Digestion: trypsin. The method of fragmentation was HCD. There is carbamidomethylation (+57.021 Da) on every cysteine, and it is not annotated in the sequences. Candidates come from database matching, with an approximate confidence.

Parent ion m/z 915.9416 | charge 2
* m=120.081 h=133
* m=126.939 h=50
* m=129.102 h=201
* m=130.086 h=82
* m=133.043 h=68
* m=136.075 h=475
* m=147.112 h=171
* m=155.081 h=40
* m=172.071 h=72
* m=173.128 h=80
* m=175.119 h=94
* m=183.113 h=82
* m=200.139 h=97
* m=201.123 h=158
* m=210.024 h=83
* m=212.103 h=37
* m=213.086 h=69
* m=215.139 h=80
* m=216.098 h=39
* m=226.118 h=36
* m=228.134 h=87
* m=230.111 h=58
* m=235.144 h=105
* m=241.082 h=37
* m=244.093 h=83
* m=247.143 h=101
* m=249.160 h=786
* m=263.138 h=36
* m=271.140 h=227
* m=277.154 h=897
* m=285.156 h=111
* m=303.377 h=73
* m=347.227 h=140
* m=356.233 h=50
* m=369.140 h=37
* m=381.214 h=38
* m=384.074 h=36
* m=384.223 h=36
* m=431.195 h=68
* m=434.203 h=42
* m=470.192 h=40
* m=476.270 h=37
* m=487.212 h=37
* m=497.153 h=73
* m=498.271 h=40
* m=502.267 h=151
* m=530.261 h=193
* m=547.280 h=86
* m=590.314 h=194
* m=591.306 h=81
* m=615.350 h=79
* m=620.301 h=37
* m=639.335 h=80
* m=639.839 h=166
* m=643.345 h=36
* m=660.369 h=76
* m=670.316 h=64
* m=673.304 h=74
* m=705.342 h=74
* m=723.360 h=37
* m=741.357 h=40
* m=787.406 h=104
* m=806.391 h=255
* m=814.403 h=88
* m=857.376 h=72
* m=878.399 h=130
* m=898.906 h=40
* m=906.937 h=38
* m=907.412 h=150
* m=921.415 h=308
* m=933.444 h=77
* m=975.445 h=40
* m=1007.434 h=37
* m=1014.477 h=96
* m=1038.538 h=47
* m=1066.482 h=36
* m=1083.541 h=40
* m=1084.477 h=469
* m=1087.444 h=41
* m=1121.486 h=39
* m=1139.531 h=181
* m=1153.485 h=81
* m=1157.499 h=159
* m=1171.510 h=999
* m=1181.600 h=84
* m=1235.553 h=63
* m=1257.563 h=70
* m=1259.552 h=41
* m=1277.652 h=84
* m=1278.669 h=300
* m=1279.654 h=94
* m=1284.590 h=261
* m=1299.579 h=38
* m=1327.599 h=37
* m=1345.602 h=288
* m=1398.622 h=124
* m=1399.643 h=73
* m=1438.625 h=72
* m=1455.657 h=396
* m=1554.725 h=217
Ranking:
* IYVGNLSYDTDNESLK | near certain
Modifications: none
Chemical formula: C80H123N19O30
Calculated mass: 1829.8683 Da
Cleavages seen: 13 of 15
Neutral mass: 1829.869 Da
Order not fixed by the main ion series: I1-Y2, S14-L15
Identified fragments: [(129.102, "y1-H2O"), (130.086, "y1-NH3"), (136.075, "imm(Y)"), (147.112, "y1"), (172.071, "int GN"), (173.128, "int LS-CO"), (183.113, "int LS-H2O"), (200.139, "int NL-CO"), (201.123, "int LS"), (216.098, "int NE-CO"), (228.134, "int NL"), (235.144, "int YV-CO"), (244.093, "int NE"), (249.160, "a2"), (263.138, "int YV"), (271.140, "int VGN"), (277.154, "b2"), (285.156, "int GNL"), (347.227, "y3"), (384.223, "int VGNL"), (434.203, "int YVGN"), (476.270, "y4"), (530.261, "b5-NH3"), (547.280, "b5"), (590.314, "y5"), (643.345, "b6-NH3"), (660.369, "b6"), (705.342, "y6"), (806.391, "y7"), (906.937, "precursor-H2O^2"), (921.415, "y8"), (1084.477, "y9"), (1171.510, "y10"), (1284.590, "y11"), (1398.622, "y12"), (1438.625, "y13-NH3"), (1455.657, "y13"), (1554.725, "y14")]